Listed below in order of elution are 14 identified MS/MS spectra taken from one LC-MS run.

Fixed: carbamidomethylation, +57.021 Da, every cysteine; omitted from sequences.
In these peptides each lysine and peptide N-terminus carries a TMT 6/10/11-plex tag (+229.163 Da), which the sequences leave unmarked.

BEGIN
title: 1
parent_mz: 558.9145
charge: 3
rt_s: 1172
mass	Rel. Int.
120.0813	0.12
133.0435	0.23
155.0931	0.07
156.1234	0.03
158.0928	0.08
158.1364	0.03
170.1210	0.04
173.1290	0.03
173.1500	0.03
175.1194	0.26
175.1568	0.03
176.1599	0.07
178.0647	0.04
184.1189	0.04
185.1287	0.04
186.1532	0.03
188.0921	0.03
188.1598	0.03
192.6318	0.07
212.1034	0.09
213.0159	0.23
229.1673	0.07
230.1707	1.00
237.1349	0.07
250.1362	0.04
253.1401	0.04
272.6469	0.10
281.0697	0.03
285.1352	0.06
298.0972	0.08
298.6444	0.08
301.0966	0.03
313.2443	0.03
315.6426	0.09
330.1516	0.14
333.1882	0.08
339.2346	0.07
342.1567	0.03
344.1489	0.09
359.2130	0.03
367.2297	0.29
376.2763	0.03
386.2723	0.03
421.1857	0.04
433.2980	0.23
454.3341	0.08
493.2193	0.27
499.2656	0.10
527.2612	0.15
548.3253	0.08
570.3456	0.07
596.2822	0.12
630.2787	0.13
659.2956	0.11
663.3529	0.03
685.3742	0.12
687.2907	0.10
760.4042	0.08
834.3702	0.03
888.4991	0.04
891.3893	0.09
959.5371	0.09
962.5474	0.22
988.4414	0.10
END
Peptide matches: {"HCCPGGFHCSAR": 0.99}
Peaks accounted for: 175.12 y1 +R, 333.19 y3 +SA, 493.22 y4 +C, 630.28 y5 +H, 315.64 y5²⁺, 834.37 y7 +GF, 891.39 y8 +G, 988.44 y9 +P, 330.15 y9³⁺, 367.23 b1 +H, 184.12 b1²⁺, 527.26 b2 +C, 687.29 b3 +C, 344.15 b3²⁺, 421.19 b5²⁺ +PG, 158.09 y1-NH3, 339.23 a1, 499.27 a2, 659.30 a3, 212.10 int(PGG), 342.16 int(GFH), 120.08 imm. F, 133.04 imm. C(cam), 230.17 intact tag

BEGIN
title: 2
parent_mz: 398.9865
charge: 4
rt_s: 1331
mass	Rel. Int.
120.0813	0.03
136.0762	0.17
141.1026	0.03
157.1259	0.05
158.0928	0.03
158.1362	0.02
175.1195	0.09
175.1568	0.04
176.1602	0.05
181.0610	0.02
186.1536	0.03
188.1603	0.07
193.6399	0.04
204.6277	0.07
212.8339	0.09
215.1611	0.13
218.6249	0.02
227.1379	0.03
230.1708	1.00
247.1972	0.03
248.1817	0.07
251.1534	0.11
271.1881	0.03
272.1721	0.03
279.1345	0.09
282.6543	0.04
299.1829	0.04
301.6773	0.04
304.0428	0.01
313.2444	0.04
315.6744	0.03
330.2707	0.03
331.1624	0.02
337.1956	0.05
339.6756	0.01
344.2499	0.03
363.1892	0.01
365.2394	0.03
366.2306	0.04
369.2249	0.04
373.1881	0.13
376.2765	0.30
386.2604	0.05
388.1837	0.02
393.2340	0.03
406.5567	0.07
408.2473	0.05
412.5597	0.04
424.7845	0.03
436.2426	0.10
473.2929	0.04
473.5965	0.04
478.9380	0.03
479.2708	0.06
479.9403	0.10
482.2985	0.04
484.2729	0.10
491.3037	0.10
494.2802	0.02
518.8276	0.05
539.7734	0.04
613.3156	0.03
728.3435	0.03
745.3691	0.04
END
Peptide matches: {"RDEDKDK": 0.99}
Peaks accounted for: 376.28 y1 +K, 491.30 y2 +D, 424.78 y3²⁺ +K, 482.30 y4²⁺ +D, 193.64 b1²⁺ +R, 251.15 b2²⁺ +D, 315.67 b3²⁺ +E, 745.37 b4 +D, 373.19 b4²⁺, 406.56 b6³⁺ +KD, 473.29 y2-H2O, 484.27 b2-NH3, 613.32 b3-NH3, 728.34 b4-NH3, 230.17 intact tag

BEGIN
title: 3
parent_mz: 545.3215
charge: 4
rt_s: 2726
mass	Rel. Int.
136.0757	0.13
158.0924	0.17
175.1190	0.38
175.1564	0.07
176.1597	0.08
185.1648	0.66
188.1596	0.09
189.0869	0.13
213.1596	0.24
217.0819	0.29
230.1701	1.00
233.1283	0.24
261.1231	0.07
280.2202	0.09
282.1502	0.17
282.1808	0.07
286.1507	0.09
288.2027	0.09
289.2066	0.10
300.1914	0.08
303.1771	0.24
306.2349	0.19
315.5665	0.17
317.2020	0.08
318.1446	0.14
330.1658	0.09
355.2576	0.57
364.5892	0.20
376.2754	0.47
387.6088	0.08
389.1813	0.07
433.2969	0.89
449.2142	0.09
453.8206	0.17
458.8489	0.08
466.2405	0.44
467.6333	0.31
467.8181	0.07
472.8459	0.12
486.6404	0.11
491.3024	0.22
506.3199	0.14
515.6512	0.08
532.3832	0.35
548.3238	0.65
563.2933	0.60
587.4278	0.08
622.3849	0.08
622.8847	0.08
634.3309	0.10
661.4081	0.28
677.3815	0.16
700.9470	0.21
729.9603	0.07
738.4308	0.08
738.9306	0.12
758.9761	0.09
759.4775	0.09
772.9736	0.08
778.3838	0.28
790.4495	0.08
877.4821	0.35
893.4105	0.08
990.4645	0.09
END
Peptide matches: {"KKFPPDGSAPYGAR": 0.99}
Peaks accounted for: 175.12 y1 +R, 303.18 y3 +GA, 466.24 y4 +Y, 563.29 y5 +P, 282.15 y5²⁺, 634.33 y6 +A, 778.38 y8 +GS, 893.41 y9 +D, 990.46 y10 +P, 587.43 b1 +K, 472.85 b2²⁺ +K, 315.57 b2³⁺, 364.59 b3³⁺ +F, 700.95 b6²⁺ +PPD, 467.63 b6³⁺, 486.64 b7³⁺ +G, 772.97 b8²⁺ +S, 515.65 b8³⁺, 158.09 y1-NH3, 286.15 y3-NH3, 449.21 y4-NH3, 318.14 int(PYG), 389.18 int(APYG), 136.08 imm. Y, 230.17 intact tag

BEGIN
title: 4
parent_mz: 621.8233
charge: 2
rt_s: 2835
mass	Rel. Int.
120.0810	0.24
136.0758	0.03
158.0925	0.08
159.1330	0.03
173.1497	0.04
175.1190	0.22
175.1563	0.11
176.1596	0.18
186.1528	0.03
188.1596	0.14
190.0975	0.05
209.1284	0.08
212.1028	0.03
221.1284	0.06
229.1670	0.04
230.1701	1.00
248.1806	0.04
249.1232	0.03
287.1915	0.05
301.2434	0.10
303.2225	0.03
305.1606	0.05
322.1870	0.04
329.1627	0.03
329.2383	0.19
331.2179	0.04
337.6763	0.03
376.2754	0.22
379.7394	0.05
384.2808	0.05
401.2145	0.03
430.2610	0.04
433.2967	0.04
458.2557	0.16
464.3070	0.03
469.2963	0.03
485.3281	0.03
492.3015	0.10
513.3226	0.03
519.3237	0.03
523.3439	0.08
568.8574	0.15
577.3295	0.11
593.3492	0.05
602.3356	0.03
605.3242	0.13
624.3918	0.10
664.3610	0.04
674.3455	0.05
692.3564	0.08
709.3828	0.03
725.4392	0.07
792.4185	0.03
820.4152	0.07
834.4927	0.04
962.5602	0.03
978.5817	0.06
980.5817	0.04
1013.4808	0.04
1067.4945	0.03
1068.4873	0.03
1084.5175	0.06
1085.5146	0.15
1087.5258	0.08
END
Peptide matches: {"GGNFSQTFR": 0.99}
Peaks accounted for: 175.12 y1 +R, 322.19 y2 +F, 287.19 b1 +G, 458.26 b3 +GN, 605.32 b4 +F, 692.36 b5 +S, 820.42 b6 +Q, 158.09 y1-NH3, 305.16 y2-NH3, 674.35 b5-H2O, 430.26 a3, 577.33 a4, 664.36 a5, 792.42 a6, 120.08 imm. F, 230.17 intact tag

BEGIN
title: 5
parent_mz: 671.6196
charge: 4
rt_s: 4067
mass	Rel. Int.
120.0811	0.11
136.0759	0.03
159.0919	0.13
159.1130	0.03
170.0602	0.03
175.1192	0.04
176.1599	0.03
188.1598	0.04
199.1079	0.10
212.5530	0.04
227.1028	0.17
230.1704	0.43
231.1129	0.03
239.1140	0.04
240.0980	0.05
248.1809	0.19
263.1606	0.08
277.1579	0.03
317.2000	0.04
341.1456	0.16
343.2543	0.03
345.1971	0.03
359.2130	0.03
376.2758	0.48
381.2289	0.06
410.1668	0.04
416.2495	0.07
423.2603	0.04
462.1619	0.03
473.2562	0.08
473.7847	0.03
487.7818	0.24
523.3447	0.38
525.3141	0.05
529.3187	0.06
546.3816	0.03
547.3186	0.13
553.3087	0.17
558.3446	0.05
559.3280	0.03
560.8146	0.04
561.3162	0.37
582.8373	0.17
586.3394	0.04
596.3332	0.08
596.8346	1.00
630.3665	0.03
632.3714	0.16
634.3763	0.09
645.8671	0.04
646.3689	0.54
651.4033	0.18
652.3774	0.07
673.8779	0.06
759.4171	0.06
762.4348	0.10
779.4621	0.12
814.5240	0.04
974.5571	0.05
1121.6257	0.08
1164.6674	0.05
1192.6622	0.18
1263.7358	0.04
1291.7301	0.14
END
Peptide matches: {"EKEEFAVPENSSVQQFK": 0.99}
Peaks accounted for: 376.28 y1 +K, 523.34 y2 +F, 651.40 y3 +Q, 779.46 y4 +Q, 359.21 b1 +E, 423.26 b3²⁺ +KE, 974.56 b4 +E, 487.78 b4²⁺, 1121.63 b5 +F, 561.32 b5²⁺, 1192.66 b6 +A, 596.83 b6²⁺, 1291.73 b7 +V, 646.37 b7²⁺, 759.42 b9²⁺ +PE, 634.38 y3-NH3, 762.43 y4-NH3, 1164.67 a6, 1263.74 a7, 199.11 int(PE-CO), 227.10 int(PE), 341.15 int(PEN), 120.08 imm. F, 230.17 intact tag

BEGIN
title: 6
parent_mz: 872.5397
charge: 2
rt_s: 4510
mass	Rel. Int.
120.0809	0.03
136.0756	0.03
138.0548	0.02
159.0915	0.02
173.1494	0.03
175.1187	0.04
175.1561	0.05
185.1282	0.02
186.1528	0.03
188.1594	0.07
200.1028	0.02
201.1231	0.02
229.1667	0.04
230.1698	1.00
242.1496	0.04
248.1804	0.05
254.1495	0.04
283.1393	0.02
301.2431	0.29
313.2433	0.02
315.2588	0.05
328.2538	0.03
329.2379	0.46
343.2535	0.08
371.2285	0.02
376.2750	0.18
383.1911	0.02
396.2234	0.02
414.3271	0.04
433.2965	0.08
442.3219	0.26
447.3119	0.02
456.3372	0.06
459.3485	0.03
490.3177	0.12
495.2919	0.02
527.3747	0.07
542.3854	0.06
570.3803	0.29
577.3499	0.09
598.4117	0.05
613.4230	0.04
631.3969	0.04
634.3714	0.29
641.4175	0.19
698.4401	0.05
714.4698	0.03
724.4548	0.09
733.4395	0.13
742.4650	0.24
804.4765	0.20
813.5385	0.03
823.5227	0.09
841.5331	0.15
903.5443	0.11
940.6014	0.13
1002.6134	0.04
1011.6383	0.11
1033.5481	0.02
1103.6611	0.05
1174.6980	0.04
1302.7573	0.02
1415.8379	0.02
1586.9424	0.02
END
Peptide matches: {"VLQATVVAVGSGGK": 0.99}
Peaks accounted for: 376.28 y1 +K, 433.30 y2 +G, 490.32 y3 +G, 577.35 y4 +S, 634.37 y5 +G, 733.44 y6 +V, 804.48 y7 +A, 903.54 y8 +V, 1002.61 y9 +V, 1103.66 y10 +T, 1174.70 y11 +A, 1302.76 y12 +Q, 1415.84 y13 +L, 329.24 b1 +V, 442.32 b2 +L, 570.38 b3 +Q, 641.42 b4 +A, 742.47 b5 +T, 841.53 b6 +V, 940.60 b7 +V, 1011.64 b8 +A, 724.45 b5-H2O, 823.52 b6-H2O, 301.24 a1, 414.33 a2, 542.39 a3, 613.42 a4, 714.47 a5, 813.54 a6, 200.10 int(QA), 201.12 int(TV), 242.15 int(LQ), 371.23 int(ATVV), 230.17 intact tag

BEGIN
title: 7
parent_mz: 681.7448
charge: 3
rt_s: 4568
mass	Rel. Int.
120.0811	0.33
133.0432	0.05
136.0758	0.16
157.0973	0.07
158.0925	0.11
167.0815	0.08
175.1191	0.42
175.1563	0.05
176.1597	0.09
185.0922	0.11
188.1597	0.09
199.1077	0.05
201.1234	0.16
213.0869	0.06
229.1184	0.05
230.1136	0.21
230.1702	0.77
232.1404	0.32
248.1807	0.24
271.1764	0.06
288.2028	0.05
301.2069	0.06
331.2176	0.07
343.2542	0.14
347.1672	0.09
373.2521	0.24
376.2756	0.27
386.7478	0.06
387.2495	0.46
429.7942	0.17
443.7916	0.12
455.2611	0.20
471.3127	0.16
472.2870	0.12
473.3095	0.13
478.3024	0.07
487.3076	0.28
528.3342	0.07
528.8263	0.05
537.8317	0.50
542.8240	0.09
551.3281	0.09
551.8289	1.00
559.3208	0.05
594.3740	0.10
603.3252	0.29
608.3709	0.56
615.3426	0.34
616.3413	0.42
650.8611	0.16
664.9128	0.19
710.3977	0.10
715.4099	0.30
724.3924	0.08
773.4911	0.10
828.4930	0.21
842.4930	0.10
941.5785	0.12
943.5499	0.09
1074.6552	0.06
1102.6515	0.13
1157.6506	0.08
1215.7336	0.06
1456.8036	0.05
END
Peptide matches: {"KGEISELLVGSPSIR": 0.99}
Peaks accounted for: 175.12 y1 +R, 288.20 y2 +I, 472.29 y4 +PS, 559.32 y5 +S, 616.34 y6 +G, 715.41 y7 +V, 828.49 y8 +L, 941.58 y9 +L, 1157.65 y11 +SE, 1456.80 y14 +GEI, 773.49 b3 +KGE, 387.25 b3²⁺, 443.79 b4²⁺ +I, 487.31 b5²⁺ +S, 1102.65 b6 +E, 551.83 b6²⁺, 1215.73 b7 +L, 608.37 b7²⁺, 664.91 b8²⁺ +L, 158.09 y1-NH3, 271.18 y2-NH3, 455.26 y4-NH3, 478.30 b5-H2O²⁺, 542.82 b6-H2O²⁺, 1074.66 a6, 157.10 int(VG), 167.08 int(SP-H2O), 185.09 int(SP), 201.12 int(IS), 230.17 intact tag

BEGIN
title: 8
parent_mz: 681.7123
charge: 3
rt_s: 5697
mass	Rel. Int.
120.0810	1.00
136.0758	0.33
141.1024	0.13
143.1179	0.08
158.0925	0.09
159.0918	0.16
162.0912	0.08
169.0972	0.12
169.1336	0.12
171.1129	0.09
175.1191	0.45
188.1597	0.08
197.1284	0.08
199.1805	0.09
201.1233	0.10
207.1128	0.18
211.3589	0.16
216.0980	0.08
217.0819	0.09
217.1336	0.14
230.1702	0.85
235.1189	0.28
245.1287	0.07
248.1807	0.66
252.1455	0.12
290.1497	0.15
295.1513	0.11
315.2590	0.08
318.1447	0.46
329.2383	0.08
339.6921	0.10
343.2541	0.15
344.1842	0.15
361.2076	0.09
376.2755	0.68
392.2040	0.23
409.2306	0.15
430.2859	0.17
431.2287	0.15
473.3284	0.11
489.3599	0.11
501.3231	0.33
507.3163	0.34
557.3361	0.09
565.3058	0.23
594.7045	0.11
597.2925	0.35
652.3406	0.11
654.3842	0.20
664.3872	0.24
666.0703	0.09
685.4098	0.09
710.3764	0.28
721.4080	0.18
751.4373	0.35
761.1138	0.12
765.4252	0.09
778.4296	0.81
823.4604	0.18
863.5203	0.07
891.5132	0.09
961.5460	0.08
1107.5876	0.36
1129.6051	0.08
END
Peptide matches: {"LSAYGGITDIIIGMPHR": 0.99}
Peaks accounted for: 175.12 y1 +R, 409.23 y3 +PH, 597.29 y5 +GM, 710.38 y6 +I, 823.46 y7 +I, 343.25 b1 +L, 430.29 b2 +S, 501.32 b3 +A, 664.39 b4 +Y, 721.41 b5 +G, 778.43 b6 +G, 891.51 b7 +I, 1107.59 b9 +TD, 158.09 y1-NH3, 295.15 y2-NH3, 392.20 y3-NH3, 315.26 a1, 473.33 a3, 863.52 a7, 136.08 imm. Y, 230.17 intact tag

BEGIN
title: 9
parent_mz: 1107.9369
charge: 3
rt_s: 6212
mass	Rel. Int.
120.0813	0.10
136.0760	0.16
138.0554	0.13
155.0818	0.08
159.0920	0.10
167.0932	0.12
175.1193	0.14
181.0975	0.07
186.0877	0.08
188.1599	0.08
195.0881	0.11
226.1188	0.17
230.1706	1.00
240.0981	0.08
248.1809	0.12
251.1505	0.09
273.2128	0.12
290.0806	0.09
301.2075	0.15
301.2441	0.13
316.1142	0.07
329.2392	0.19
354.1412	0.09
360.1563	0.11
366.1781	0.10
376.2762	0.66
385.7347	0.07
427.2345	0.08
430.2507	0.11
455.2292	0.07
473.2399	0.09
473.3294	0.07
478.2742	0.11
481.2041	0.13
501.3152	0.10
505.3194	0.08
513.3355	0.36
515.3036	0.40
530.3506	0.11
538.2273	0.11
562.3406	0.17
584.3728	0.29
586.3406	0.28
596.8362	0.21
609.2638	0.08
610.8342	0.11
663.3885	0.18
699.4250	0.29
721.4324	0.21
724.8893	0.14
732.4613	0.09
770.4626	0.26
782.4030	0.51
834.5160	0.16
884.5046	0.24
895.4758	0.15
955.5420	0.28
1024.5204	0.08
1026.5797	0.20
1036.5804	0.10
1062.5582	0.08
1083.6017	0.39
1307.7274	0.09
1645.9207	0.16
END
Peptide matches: {"VADALANAAGHLDDLPGALSALSDLHAHK": 0.99}
Peaks accounted for: 376.28 y1 +K, 513.34 y2 +H, 584.37 y3 +A, 721.43 y4 +H, 834.52 y5 +L, 1036.58 y7 +SD, 1307.73 y10 +SAL, 1645.92 y14, 329.24 b1 +V, 515.30 b3 +AD, 586.34 b4 +A, 699.43 b5 +L, 770.46 b6 +A, 884.50 b7 +N, 955.54 b8 +A, 1026.58 b9 +A, 1083.60 b10 +G, 610.83 b11²⁺ +H, 724.89 b13²⁺ +LD, 782.40 b14²⁺ +D, 301.24 a1, 155.08 int(PG), 167.09 int(GH-CO), 186.09 int(AN), 195.09 int(GH), 226.12 int(PGA), 251.15 int(HL), 366.18 int(HLD), 481.20 int(HLDD), 230.17 intact tag

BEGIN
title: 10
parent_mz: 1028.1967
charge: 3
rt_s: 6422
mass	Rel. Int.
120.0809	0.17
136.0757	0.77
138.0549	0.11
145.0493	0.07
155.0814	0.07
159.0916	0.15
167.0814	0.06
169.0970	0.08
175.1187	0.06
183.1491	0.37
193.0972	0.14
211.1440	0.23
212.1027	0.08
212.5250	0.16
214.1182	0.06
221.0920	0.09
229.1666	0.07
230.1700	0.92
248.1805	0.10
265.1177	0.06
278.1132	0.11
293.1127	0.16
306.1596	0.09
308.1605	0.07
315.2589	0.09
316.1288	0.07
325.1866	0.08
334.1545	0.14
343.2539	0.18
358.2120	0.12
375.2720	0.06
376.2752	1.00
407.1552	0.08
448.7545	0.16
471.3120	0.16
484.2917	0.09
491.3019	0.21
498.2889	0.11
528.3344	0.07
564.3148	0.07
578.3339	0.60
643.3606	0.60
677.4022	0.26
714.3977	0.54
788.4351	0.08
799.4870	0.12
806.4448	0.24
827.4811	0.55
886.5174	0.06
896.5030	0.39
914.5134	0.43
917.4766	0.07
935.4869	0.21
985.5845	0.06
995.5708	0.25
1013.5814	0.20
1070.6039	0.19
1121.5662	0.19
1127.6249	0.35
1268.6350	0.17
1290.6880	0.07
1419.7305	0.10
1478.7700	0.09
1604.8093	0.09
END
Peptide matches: {"LQGDALSVGGYEANPIFWEEVSDK": 0.99}
Peaks accounted for: 376.28 y1 +K, 491.30 y2 +D, 578.33 y3 +S, 677.40 y4 +V, 806.44 y5 +E, 935.49 y6 +E, 1121.57 y7 +W, 1268.64 y8 +F, 1478.77 y10 +PI, 343.25 b1 +L, 471.31 b2 +Q, 528.33 b3 +G, 643.36 b4 +D, 714.40 b5 +A, 827.48 b6 +L, 914.51 b7 +S, 1013.58 b8 +V, 1070.60 b9 +G, 1127.62 b10 +G, 1290.69 b11 +Y, 1419.73 b12 +E, 1604.81 b14 +AN, 788.44 y5-H2O, 917.48 y6-H2O, 896.50 b7-H2O, 995.57 b8-H2O, 315.26 a1, 799.49 a6, 886.52 a7, 985.58 a8, 183.15 int(PI-CO), 193.10 int(GY-CO), 211.14 int(PI), 212.10 int(NP), 214.12 int(VGG), 221.09 int(GY), 265.12 int(YE-CO), 278.11 int(GGY), 293.11 int(YE), 306.16 int(FW-CO), 316.13 int(WE), 325.19 int(NPI), 334.15 int(FW), 358.21 int(PIF), 407.16 int(GGYE), 120.08 imm. F, 136.08 imm. Y, 159.09 imm. W, 230.17 intact tag

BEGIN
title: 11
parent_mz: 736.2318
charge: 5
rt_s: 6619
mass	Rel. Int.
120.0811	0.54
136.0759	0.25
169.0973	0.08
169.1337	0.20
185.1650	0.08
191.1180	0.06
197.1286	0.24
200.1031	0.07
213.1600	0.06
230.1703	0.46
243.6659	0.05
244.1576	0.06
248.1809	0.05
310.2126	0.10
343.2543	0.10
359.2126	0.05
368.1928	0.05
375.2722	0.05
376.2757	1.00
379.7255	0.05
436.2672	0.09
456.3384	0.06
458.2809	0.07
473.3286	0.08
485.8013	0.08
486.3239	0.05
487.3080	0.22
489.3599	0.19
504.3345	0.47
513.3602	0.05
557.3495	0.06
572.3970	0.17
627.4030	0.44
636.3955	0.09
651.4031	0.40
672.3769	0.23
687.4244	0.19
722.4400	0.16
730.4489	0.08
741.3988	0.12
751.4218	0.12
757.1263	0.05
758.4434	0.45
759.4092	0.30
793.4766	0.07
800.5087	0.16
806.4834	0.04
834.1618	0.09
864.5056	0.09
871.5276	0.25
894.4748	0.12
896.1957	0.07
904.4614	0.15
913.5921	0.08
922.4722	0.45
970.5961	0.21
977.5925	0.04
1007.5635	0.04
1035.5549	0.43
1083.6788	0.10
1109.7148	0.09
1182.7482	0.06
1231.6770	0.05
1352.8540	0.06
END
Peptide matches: {"LLGNMIVIVLGHHLGKDFTPAAQAAFQK": 0.99}
Peaks accounted for: 376.28 y1 +K, 504.33 y2 +Q, 651.40 y3 +F, 722.44 y4 +A, 793.48 y5 +A, 343.25 b1 +L, 456.34 b2 +L, 513.36 b3 +G, 627.40 b4 +N, 758.44 b5 +M, 871.53 b6 +I, 970.60 b7 +V, 1083.68 b8 +I, 1182.75 b9 +V, 1352.85 b11 +LG, 757.13 b17³⁺, 486.32 y2-H2O, 487.31 y2-NH3, 244.16 y2-NH3²⁺, 730.45 a5, 169.10 int(PA), 185.17 int(IV-CO), 200.10 int(AQ), 213.16 int(IV), 368.19 int(PAAQ), 120.08 imm. F, 230.17 intact tag

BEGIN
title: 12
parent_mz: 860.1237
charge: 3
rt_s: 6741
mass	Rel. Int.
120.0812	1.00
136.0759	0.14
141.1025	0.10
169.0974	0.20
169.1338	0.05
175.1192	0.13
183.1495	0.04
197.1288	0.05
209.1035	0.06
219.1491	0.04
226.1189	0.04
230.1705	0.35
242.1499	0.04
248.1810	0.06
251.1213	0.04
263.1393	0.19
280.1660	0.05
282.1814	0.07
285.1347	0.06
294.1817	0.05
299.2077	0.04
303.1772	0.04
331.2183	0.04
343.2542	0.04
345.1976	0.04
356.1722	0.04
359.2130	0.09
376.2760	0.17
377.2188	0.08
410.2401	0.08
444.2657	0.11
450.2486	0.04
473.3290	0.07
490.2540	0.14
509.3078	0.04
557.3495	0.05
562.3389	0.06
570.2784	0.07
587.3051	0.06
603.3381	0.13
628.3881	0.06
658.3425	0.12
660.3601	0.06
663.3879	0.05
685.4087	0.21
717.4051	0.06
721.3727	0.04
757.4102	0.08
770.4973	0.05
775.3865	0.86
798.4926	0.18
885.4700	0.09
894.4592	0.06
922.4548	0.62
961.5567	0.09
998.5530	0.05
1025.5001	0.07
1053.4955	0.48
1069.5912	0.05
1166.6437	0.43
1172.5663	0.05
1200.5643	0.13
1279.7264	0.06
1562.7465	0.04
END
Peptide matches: {"EMLGDFMFVIPALQVAHFQR": 0.99}
Peaks accounted for: 175.12 y1 +R, 303.18 y2 +Q, 450.25 y3 +F, 587.31 y4 +H, 658.34 y5 +A, 757.41 y6 +V, 885.47 y7 +Q, 998.55 y8 +L, 1069.59 y9 +A, 1166.64 y10 +P, 1279.73 y11 +I, 359.21 b1 +E, 490.25 b2 +M, 603.34 b3 +L, 660.36 b4 +G, 775.39 b5 +D, 922.45 b6 +F, 1053.50 b7 +M, 1200.56 b8 +F, 570.28 y4-NH3, 331.22 a1, 894.46 a6, 1025.50 a7, 1172.57 a8, 141.10 int(PA-CO), 169.10 int(PA), 209.10 int(AH), 242.15 int(LQ), 282.18 int(IPA), 285.13 int(HF), 356.17 int(AHF), 410.24 int(PALQ), 509.31 int(PALQV), 120.08 imm. F, 230.17 intact tag

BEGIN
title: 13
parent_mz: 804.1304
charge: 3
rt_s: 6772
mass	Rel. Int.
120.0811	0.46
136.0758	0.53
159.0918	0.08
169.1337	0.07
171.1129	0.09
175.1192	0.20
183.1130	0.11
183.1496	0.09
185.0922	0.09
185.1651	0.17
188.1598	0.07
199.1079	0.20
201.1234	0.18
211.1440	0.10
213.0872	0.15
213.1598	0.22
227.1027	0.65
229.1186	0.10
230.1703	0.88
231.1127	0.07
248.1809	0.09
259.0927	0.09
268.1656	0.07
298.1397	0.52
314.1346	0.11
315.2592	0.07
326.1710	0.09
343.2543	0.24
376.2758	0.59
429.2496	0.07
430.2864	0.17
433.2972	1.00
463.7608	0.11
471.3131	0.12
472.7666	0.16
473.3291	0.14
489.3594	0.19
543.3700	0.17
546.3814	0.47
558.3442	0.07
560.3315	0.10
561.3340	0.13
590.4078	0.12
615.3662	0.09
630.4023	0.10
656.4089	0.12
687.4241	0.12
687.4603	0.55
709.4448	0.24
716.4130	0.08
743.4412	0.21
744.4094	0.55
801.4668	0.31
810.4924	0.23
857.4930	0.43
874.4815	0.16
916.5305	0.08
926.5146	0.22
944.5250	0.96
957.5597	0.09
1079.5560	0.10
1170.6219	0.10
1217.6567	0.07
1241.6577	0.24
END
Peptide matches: {"LQSGELSPEAVLFTYLGK": 0.90}
Peaks accounted for: 376.28 y1 +K, 433.30 y2 +G, 546.38 y3 +L, 709.44 y4 +Y, 810.49 y5 +T, 957.56 y6 +F, 343.25 b1 +L, 471.31 b2 +Q, 558.34 b3 +S, 615.37 b4 +G, 744.41 b5 +E, 857.49 b6 +L, 944.53 b7 +S, 1170.62 b9 +PE, 1241.66 b10 +A, 926.51 b7-H2O, 315.26 a1, 716.41 a5, 916.53 a7, 171.11 int(AV), 183.11 int(LS-H2O), 185.09 int(SP), 185.17 int(VL-CO), 199.11 int(PE-CO), 201.12 int(LS), 213.16 int(VL), 227.10 int(PE), 298.14 int(PEA), 314.13 int(SPE), 120.08 imm. F, 136.08 imm. Y, 230.17 intact tag

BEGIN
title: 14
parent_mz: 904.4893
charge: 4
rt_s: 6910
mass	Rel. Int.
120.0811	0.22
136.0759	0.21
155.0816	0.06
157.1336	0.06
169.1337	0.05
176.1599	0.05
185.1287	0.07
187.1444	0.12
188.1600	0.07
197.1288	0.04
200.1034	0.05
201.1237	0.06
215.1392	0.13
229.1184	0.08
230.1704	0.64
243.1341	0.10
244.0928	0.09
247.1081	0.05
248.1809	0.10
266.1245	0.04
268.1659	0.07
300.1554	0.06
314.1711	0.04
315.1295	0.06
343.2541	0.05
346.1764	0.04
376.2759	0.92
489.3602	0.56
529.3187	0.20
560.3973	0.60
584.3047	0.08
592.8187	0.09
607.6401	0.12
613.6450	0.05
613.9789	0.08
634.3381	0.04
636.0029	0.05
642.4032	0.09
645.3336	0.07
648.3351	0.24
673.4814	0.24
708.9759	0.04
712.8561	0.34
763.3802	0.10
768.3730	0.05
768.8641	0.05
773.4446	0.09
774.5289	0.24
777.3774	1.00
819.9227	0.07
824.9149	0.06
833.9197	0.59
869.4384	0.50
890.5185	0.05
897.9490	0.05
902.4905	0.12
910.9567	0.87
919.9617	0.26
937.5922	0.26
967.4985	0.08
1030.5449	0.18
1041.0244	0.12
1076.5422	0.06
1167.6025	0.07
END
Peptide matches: {"LADLMEQHQEELATIEALDAGAVYTLALK": 0.99}
Peaks accounted for: 376.28 y1 +K, 489.36 y2 +L, 560.40 y3 +A, 673.48 y4 +L, 774.53 y5 +T, 937.59 y6 +Y, 343.25 b1 +L, 529.32 b3 +AD, 642.40 b4 +L, 773.44 b5 +M, 902.49 b6 +E, 1030.54 b7 +Q, 1167.60 b8 +H, 584.30 b8²⁺, 648.34 b9²⁺ +Q, 712.86 b10²⁺ +E, 777.38 b11²⁺ +E, 833.92 b12²⁺ +L, 869.44 b13²⁺ +A, 919.96 b14²⁺ +T, 1041.02 b16²⁺ +IE, 1076.54 b17²⁺ +A, 768.37 b11-H2O²⁺, 768.86 b11-NH3²⁺, 824.91 b12-H2O²⁺, 910.96 b14-H2O²⁺, 967.50 b15-H2O²⁺, 157.13 int(LA-CO), 185.13 int(LA), 187.14 int(TI-CO), 197.13 int(TI-H2O), 200.10 int(AGA), 201.12 int(DL-CO), 215.14 int(TI), 229.12 int(DL), 243.13 int(EL), 244.09 int(DAG), 266.12 int(QH), 300.16 int(ADL), 314.17 int(ELA), 315.13 int(DAGA), 136.08 imm. Y, 230.17 intact tag

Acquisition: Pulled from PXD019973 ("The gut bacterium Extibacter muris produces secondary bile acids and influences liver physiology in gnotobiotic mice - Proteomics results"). The sample was taken from Mus musculus. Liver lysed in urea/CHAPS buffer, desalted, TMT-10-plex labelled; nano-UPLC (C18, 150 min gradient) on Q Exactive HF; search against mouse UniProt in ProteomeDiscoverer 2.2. Recorded for this sample: material: liver. Protease: trypsin. Acquired on Q Exactive HF.